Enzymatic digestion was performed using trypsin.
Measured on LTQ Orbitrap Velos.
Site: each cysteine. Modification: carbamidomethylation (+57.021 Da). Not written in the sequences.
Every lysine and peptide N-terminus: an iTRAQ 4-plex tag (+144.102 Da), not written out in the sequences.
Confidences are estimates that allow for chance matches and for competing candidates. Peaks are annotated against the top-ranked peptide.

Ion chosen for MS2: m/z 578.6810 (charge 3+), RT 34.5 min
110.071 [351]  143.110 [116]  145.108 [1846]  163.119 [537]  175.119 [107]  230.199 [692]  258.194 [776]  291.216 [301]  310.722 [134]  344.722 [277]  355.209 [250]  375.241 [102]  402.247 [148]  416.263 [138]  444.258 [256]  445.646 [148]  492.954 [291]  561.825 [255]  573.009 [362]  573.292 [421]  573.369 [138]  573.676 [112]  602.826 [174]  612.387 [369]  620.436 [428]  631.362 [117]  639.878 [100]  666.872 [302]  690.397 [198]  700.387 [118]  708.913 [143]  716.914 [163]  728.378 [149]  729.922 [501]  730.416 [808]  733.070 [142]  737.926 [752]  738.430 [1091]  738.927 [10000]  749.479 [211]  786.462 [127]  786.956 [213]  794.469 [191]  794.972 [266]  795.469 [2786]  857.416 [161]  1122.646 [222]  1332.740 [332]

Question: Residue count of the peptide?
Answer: A total of 11 residues.

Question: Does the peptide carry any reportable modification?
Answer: The answer is no.

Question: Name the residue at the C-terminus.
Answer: Lysine, written K.

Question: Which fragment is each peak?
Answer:
- y1 +K, 291.216
- y3 +GK, 620.436
- y3^2, 310.722
- y4 +E, 749.479
- y4^2, 375.241
- y7 +PFE, 1122.646
- y7^2, 561.825
- y8^2 +R, 639.878
- y9^2 +T, 690.397
- y10^2 +P, 738.927
- y10^3, 492.954
- b1 +I, 258.194
- y8-17^2, 631.362
- y10-18^2, 729.922
- y10-17^2, 730.416
- a1, 230.199
- p-17^3, 573.009
- internal-PTR, 355.209
- internal-PTRPFE, 728.378
- intact tag, 145.108

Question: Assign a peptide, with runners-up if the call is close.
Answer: IPTRPFEEGKK, 99%